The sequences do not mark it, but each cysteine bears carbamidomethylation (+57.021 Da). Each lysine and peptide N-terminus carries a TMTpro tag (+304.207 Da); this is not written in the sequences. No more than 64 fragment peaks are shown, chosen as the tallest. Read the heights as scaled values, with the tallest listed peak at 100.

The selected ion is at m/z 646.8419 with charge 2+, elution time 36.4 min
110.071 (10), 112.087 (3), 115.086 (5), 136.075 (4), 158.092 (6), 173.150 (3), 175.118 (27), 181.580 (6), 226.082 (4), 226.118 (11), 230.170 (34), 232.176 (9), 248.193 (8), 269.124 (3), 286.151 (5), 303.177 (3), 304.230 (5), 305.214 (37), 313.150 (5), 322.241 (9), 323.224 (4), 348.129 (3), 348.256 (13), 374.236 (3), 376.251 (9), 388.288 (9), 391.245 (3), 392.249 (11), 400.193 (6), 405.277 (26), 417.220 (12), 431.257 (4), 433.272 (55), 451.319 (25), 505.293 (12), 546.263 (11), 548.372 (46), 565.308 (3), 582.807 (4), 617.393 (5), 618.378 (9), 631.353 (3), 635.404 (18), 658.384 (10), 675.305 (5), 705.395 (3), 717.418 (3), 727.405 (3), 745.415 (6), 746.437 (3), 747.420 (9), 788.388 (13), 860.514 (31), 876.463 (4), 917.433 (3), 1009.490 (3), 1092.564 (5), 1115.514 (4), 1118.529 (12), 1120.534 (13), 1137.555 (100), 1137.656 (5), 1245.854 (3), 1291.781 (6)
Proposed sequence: AELEENQR, 99%
Formula: C47[13C]7H90N14[15N]2O20
Observed mass: 1291.669 Da
Explained peaks:
m/z 112.087: immonium R-NH3
m/z 158.092: y1-NH3
m/z 175.118: y1
m/z 286.151: y2-NH3
m/z 303.177: y2
m/z 305.214: cleaved tag
m/z 348.256: a1
m/z 376.251: b1
m/z 400.193: y3-NH3
m/z 417.220: y3
m/z 505.293: b2
m/z 546.263: y4
m/z 618.378: b3
m/z 675.305: y5
m/z 747.420: b4
m/z 788.388: y6
m/z 876.463: b5
m/z 917.433: y7

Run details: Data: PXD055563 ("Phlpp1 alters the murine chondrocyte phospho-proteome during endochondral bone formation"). The origin of the sample is Mus musculus. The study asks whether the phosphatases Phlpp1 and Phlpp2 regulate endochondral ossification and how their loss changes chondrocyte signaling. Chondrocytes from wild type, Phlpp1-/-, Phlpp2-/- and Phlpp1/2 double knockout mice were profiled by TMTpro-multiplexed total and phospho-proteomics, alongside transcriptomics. Recorded for this sample: material: chondrocytes; extract: total protein (unenriched); fraction: 07. Digestion of the proteins employed trypsin. The instrument used was Orbitrap Fusion Lumos.